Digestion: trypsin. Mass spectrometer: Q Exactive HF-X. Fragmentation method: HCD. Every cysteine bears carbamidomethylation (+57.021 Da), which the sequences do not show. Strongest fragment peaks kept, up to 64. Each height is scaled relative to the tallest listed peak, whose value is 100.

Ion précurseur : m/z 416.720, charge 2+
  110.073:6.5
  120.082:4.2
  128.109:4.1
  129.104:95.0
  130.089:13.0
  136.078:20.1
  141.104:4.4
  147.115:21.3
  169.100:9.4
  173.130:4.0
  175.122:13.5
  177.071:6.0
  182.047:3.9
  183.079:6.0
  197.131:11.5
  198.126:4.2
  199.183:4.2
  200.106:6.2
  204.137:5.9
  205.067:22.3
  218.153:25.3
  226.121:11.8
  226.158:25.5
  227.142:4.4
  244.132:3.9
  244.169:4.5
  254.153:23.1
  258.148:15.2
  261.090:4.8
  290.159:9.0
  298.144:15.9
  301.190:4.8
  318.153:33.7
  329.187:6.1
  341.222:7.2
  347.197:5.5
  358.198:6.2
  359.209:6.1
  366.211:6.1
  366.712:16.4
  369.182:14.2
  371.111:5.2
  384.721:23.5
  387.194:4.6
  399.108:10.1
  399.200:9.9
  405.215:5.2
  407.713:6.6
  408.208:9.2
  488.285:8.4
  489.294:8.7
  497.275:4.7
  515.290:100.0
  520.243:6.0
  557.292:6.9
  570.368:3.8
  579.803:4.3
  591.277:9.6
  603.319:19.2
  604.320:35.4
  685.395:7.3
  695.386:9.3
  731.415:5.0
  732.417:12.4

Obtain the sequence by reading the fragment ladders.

Precursor m/z 416.720, charge 2+, neutral mass 831.425 Da.

The y ladder begins at 19.018 (water plus a proton) and is read from the C-terminus:
y1 147.115: +128.097 = K
y2 218.153: +71.038 = A
y3 347.197: +129.044 = E
y5 515.290: +168.093 = a gap consistent with A + P
y7 685.395: +170.105 = a gap consistent with A + V, or G + L/I
From: last y ion; to: whole peptide (MH+); difference: 147.04 = M(+15.99)

Reading from the N-terminal end, the b series starts at a proton (1.007):
b2 205.067: +204.060 = a gap consistent with G + M(+15.99)
b3 318.153: +113.086 = L/I

Across the two ladders, b 205.067 to the complement of y 685.395: 57.02 = G

That gives M[Oxidation]GL<gap 168.093>EAK; these steps do not settle the rest. Read L as L or I.

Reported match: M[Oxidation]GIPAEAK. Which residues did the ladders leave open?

- PA: calculated 168.090, observed 168.093
The peptide's calculated mass is 831.416 Da.

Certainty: almost certain
Peaks accounted for: y1-H2O = 129.10; y1-NH3 = 130.09; y1 = 147.12; a2 = 177.07; b2 = 205.07; y2 = 218.15; b3-CH4SO = 254.15; y5^2 = 258.15; a3 = 290.16; internal PAE = 298.14; b3 = 318.15; y3-H2O = 329.19; y3 = 347.20; internal PAEA = 369.18; prec-CH4SO^2 = 384.72; prec-H2O^2 = 407.71; prec-NH3^2 = 408.21; y5-H2O = 497.28; y5 = 515.29; y7 = 685.40